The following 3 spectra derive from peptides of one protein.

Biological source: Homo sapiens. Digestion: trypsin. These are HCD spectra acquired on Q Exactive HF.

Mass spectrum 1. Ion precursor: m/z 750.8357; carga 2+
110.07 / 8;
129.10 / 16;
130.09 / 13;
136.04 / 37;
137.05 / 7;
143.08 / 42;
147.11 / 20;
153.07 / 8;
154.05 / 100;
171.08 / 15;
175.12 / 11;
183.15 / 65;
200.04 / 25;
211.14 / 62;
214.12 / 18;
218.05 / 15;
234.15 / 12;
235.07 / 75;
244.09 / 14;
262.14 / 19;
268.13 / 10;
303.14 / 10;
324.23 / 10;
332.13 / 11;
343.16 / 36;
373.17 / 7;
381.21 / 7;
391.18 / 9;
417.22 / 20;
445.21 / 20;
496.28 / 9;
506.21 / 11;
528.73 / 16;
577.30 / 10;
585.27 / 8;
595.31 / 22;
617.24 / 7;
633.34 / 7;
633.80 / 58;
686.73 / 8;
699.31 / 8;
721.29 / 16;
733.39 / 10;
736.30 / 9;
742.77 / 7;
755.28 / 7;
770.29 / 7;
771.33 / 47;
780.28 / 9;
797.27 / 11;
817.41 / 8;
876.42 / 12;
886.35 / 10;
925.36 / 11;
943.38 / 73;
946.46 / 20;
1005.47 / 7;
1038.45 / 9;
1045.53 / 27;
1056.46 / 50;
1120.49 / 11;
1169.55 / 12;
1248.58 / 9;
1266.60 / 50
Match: SM[Oxidation]PLIGDHQDEDK
Confidence: 99%
Assigned peaks: immonium H = 110.07, y1-H2O = 129.10, y1-NH3 = 130.09, y1 = 147.11, b2-CH4SO = 171.08, PL-CO internal = 183.15, PL internal = 211.14, b2 = 235.07, QD internal = 244.09, y2 = 262.14, b3-CH4SO = 268.13, PLI internal = 324.23, b3 = 332.13, y3-H2O = 373.17, b4-CH4SO = 381.21, y3 = 391.18, a4 = 417.22, b4 = 445.21, PLIGD internal = 496.28, y4 = 506.21, y9++ = 528.73, y10++ = 585.27, y5-NH3 = 617.24, PLIGDH internal = 633.34, y11++ = 633.80, y6 = 771.33, y7 = 886.35, y8-H2O = 925.36, y8 = 943.38, y9-H2O = 1038.45, y9 = 1056.46, y10 = 1169.55, y11-H2O = 1248.58, y11 = 1266.60

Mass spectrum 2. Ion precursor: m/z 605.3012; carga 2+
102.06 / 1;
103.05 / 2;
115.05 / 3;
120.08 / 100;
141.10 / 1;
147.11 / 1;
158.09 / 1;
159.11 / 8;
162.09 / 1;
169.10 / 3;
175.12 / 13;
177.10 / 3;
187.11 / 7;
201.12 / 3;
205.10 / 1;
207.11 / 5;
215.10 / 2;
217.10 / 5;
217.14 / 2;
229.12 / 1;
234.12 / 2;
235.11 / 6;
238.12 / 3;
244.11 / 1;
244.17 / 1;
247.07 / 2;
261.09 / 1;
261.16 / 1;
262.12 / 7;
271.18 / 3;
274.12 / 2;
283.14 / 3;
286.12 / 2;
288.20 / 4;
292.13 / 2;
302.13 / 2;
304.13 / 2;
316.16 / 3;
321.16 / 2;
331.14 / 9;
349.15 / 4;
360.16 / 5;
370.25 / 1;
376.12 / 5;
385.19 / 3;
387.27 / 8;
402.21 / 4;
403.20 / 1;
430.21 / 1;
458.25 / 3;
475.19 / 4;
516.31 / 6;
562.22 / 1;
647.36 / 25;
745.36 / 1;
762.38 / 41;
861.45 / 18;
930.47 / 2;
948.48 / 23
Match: GGFSVDMEVLR
Confidence: 99%
Assigned peaks: immonium E = 102.06, b2 = 115.05, immonium F = 120.08, y1-NH3 = 158.09, SV-CO internal = 159.11, SV-H2O internal = 169.10, y1 = 175.12, GF-CO internal = 177.10, SV internal = 187.11, EV-CO internal = 201.12, GF internal = 205.10, FS-CO internal = 207.11, VD internal = 215.10, FS-H2O internal = 217.10, EV internal = 229.12, a3 = 234.12, FS internal = 235.11, b3-H2O = 244.11, DM internal = 247.07, ME internal = 261.09, b3 = 262.12, y2-NH3 = 271.18, GFS-H2O internal = 274.12, y2 = 288.20, GFS internal = 292.13, SVD internal = 302.13, a4 = 321.16, b4-H2O = 331.14, b4 = 349.15, MEV internal = 360.16, y3-NH3 = 370.25, DME internal = 376.12, y3 = 387.27, b5-H2O = 430.21, VDME internal = 475.19, y4 = 516.31, y5 = 647.36, y6-NH3 = 745.36, y6 = 762.38, y7 = 861.45, y8-H2O = 930.47, y8 = 948.48

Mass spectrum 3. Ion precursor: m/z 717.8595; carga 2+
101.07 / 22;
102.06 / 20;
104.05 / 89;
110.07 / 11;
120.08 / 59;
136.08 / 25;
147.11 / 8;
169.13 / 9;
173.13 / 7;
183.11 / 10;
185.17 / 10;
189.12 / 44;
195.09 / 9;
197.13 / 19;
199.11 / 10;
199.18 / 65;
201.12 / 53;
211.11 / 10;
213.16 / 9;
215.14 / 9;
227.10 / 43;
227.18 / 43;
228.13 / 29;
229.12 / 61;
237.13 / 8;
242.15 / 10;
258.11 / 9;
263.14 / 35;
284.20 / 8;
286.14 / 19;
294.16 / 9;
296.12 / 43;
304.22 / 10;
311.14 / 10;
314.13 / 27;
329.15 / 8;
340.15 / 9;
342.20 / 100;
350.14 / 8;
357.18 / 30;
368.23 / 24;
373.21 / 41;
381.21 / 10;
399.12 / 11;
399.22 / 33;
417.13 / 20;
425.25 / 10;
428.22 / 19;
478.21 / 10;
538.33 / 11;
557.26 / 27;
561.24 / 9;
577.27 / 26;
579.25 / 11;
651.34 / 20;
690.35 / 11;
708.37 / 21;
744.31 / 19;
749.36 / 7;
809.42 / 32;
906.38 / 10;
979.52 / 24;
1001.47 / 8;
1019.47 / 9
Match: VEQAEFSDLNLVA
Confidence: 99%
Assigned peaks: immonium Q = 101.07, immonium E = 102.06, immonium F = 120.08, y2 = 189.12, a2 = 201.12, b2-H2O = 211.11, b2 = 229.12, y3-H2O = 284.20, EQA-H2O internal = 311.14, EQA internal = 329.15, b3-NH3 = 340.15, FSD internal = 350.14, b3 = 357.18, y4-NH3 = 399.22, b4 = 428.22, b5 = 557.26, b8 = 906.38, b9-H2O = 1001.47, b9 = 1019.47

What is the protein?
Synapsin-1 (SYN1, P17600).

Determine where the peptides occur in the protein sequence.
VEQAEFSDLNLVA (143-155), GGFSVDMEVLR (159-169), SMPLIGDHQDEDK (391-403).

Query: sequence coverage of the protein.
37 of its 705 residues (5%).